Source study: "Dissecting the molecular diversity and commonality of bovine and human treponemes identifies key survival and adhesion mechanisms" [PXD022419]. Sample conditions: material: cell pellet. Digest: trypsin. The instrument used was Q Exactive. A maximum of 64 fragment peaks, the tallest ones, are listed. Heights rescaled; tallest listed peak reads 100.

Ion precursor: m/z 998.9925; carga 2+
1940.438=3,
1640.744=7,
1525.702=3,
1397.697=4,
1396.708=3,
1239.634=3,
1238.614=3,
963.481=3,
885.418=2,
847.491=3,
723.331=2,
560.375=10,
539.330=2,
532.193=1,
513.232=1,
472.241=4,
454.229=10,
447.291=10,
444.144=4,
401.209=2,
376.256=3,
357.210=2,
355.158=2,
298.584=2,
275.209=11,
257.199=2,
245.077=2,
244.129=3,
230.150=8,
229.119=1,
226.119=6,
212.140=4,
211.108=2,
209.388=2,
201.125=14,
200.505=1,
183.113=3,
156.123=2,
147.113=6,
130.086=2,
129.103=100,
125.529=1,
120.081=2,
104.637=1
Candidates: {"EVKDEGTFEDATDIATKK": "high"}
Molecular formula: C85H137N21O34
Bonds covered: 11 of 17
Source protein: Lipoprotein (HMPREF9195_01444, A0AA87NQL0)
Position in protein: 458-475
Order taken from the database: E1-V2, G6-T7, F8-D10, A11-D13
Interpreted peaks:
1940.438=3 = ?,
1640.744=7 = y15+,
1525.702=3 = ?,
1397.697=4 = ?,
1396.708=3 = y13+,
1239.634=3 = ?,
1238.614=3 = y11+,
963.481=3 = ?,
885.418=2 = ?,
847.491=3 = y8+,
723.331=2 = ?,
560.375=10 = y5+,
539.330=2 = ?,
532.193=1 = ?,
513.232=1 = ?,
472.241=4 = b4+,
454.229=10 = b4-H2O+,
447.291=10 = y4+,
444.144=4 = ?,
401.209=2 = ?,
376.256=3 = y3+,
357.210=2 = b3+,
355.158=2 = ?,
298.584=2 = ?,
275.209=11 = y2+,
257.199=2 = y2-H2O+,
245.077=2 = ?,
244.129=3 = ?,
230.150=8 = ?,
229.119=1 = b2+,
226.119=6 = ?,
212.140=4 = ?,
211.108=2 = b2-H2O+,
209.388=2 = ?,
201.125=14 = a2+,
200.505=1 = ?,
183.113=3 = ?,
156.123=2 = ?,
147.113=6 = y1+,
130.086=2 = y1-NH3+,
129.103=100 = y1-H2O+,
125.529=1 = ?,
120.081=2 = imm. F,
104.637=1 = ?